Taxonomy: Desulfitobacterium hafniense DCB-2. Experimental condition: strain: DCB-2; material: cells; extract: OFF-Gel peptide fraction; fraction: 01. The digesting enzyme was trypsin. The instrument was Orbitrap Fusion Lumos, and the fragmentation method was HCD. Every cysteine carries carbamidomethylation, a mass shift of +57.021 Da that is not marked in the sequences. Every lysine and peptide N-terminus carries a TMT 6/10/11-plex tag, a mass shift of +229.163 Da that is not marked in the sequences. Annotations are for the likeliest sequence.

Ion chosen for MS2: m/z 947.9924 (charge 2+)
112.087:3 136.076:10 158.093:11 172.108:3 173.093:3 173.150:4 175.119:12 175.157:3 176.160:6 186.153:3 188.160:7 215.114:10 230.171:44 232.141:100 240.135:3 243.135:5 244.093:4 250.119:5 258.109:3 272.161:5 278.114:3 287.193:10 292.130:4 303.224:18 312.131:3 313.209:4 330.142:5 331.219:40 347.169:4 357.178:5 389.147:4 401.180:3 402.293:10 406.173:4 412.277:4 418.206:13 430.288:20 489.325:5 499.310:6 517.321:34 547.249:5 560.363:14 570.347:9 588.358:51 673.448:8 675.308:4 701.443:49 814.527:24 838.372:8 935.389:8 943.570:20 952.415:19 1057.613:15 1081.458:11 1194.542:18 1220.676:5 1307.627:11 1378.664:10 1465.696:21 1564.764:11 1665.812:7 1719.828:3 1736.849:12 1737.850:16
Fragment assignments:
175.119  y(1) +R
232.141  y(2) +G
347.169  y(3) +D
418.206  y(4) +A
547.249  y(5) +E
675.308  y(6) +Q
838.372  y(7) +Y
952.415  y(8) +N
1081.458  y(9) +E
1194.542  y(10) +L
1307.627  y(11) +I
1378.664  y(12) +A
1465.696  y(13) +S
1564.764  y(14) +V
331.219  b(1) +T
430.288  b(2) +V
517.321  b(3) +S
588.358  b(4) +A
701.443  b(5) +I
814.527  b(6) +L
943.570  b(7) +E
1057.613  b(8) +N
1220.676  b(9) +Y
158.093  y(1)-NH3
215.114  y(2)-NH3
330.142  y(3)-NH3
401.180  y(4)-NH3
935.389  y(8)-NH3
412.277  b(2)-H2O
499.310  b(3)-H2O
570.347  b(4)-H2O
303.224  a(1)
402.293  a(2)
489.325  a(3)
560.363  a(4)
673.448  a(5)
243.135  int. LE
244.093  int. EN
250.119  int. NY-CO
258.109  int. QE
272.161  int. SAI
278.114  int. NY
292.130  int. YQ
357.178  int. LEN
406.173  int. NYQ
112.087  imm R-NH3
136.076  imm Y
230.171  whole tag
Ranked matches:
1. TVSAILENYQEADGR (99%)
Modified residues: only the fixed ones | Share of listed intensity explained: 89% | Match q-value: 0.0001 | Source protein: Serine--tRNA ligase (serS, B8FXX3) | Protein positions: 390-404 | Precursor neutral mass: 1893.970 Da | Residues the ladder does not order: none